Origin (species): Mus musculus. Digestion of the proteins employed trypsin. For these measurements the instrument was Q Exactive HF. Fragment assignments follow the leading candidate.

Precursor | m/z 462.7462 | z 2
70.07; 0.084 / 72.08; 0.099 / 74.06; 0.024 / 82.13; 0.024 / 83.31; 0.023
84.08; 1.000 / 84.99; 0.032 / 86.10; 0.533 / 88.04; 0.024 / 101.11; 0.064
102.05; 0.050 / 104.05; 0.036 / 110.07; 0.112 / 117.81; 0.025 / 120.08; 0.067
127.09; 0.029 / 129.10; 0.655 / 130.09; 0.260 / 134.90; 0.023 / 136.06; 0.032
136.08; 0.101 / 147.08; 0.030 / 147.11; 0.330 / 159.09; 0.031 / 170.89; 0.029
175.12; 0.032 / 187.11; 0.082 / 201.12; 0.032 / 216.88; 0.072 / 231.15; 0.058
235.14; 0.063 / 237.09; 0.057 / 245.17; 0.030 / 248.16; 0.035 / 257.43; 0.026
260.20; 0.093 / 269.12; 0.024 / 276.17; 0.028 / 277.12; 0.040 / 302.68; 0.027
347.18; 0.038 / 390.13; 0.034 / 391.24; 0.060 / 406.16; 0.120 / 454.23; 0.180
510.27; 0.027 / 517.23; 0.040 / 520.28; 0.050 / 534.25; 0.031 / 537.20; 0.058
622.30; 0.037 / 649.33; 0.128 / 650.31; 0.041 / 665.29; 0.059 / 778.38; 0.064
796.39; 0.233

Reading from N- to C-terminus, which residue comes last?
K (lysine).

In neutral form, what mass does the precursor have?
M = (m/z − 1.00728) × 2 = 923.478 Da.

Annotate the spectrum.
  147.11 y(1)+
  260.20 y(2)+
  391.24 y(3)+
  520.28 y(4)+
  649.33 y(5)+
  796.39 y(6)+
  276.17 b(2)+
  534.25 b(4)+
  665.29 b(5)+
  778.38 b(6)+
  129.10 y(1)-H2O+
  130.09 y(1)-NH3+
  517.23 b(4)-NH3+
  101.11 a(1)+
  454.23 precursor-NH3++
  277.12 int(FE)
  390.13 int(EEM)
  406.16 int(FEE)
  537.20 int(FEEM)
  84.08 Imm-K-NH3
  86.10 Imm-L/I
  102.05 Imm-E
  104.05 Imm-M
  120.08 Imm-F

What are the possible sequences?
KFEEMIK, probability 0.99

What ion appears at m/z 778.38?
The identity of the m/z 778.38 peak is b(6)+: the first 6 residues (KFEEMI), charge 1+.

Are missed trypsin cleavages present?
The enzyme failed to cut after K1, giving a count of 1.

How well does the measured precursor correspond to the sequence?
The m/z should be 462.7466 in theory, so the error is -0.9 ppm.

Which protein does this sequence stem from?
T-complex protein 1 subunit epsilon (Cct5, P80316), residues 284 to 290.